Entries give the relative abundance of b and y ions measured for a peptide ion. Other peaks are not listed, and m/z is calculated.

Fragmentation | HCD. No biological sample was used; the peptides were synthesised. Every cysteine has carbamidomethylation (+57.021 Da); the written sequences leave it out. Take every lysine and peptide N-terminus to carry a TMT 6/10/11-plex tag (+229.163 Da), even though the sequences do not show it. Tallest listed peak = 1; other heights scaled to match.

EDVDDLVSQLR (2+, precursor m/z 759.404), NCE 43
-----
175.119:0.81 y1
288.203:0.13 y2
359.213:0.28 b1
416.262:0.08 y3
474.240:0.67 b2
503.294:0.12 y4
573.308:0.12 b3
602.362:0.06 y5
688.335:0.26 b4
715.446:0.49 y6
803.362:1.00 b5
830.473:0.27 y7
916.446:0.29 b6
945.500:0.04 y8
1015.515:0.07 b7
1044.568:0.13 y9
1102.547:0.02 b8
1159.595:0.05 y10
1343.689:0.03 b10
-----

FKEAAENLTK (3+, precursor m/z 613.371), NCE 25
-----
376.276:0.30 y1
432.273:0.39 b3^2+
467.792:0.48 b4^2+
477.323:0.77 y2
503.310:0.42 b5^2+
567.832:0.89 b6^2+
590.407:0.25 y3
624.853:0.76 b7^2+
681.395:1.00 b8^2+
704.450:0.51 y4
731.438:0.13 y9^2+
731.919:0.41 b9^2+
833.493:0.27 y5
904.530:0.23 y6
975.567:0.23 y7
-----

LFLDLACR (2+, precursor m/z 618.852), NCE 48
-----
175.119:0.61 y1
335.150:0.11 y2
343.254:0.59 b1
406.187:0.11 y3
490.323:0.45 b2
519.271:0.84 y4
603.407:0.15 b3
634.298:0.07 y5
718.434:1.00 b4
747.382:0.04 y6
831.518:0.07 b5
894.450:0.07 y7
902.555:0.02 b6
-----

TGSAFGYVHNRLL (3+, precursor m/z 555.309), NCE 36
-----
132.102:0.03 y1
245.186:0.02 y2
326.698:0.55 y5^2+
331.218:0.03 b1
376.232:0.19 y6^2+
388.239:0.03 b2
401.287:0.08 y3
457.764:0.03 y7^2+
475.271:0.23 b3
486.275:0.05 y8^2+
515.330:0.44 y4
546.308:0.87 b4
559.809:0.02 y9^2+
575.298:0.02 b9^2+
652.389:1.00 y5
693.377:0.21 b5
750.398:0.94 b6
913.462:0.39 b7
971.542:0.16 y8
1012.530:0.09 b8
1118.611:0.03 y9
-----

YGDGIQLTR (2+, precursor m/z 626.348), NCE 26
-----
175.119:0.35 y1
393.234:0.15 b1
450.255:0.04 b2
517.309:0.02 y4
565.282:0.93 b3
622.303:0.11 b4
687.415:1.00 y6
735.387:0.17 b5
802.442:0.05 y7
859.463:0.21 y8
863.446:0.29 b6
976.530:0.19 b7
1077.578:0.18 b8
-----

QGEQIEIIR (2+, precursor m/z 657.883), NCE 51
-----
175.119:0.93 y1
288.203:0.14 y2
358.229:0.40 b1
401.287:0.17 y3
415.250:0.34 b2
530.330:0.05 y4
544.293:0.93 b3
643.414:0.01 y5
672.351:1.00 b4
771.472:0.03 y6
785.435:0.14 b5
914.478:0.07 b6
957.536:0.02 y8
-----

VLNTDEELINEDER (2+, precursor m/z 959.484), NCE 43
-----
175.119:0.49 y1
304.162:1.00 y2
329.239:0.52 b1
419.188:0.11 y3
442.323:0.20 b2
548.231:0.03 y4
556.366:0.10 b3
657.413:0.04 b4
662.274:0.04 y5
772.440:0.23 b5
775.358:0.05 y6
888.442:0.07 y7
901.483:0.13 b6
1017.485:0.05 y8
1030.525:0.23 b7
1143.609:0.07 b8
1146.527:0.10 y9
1589.729:0.03 y13
-----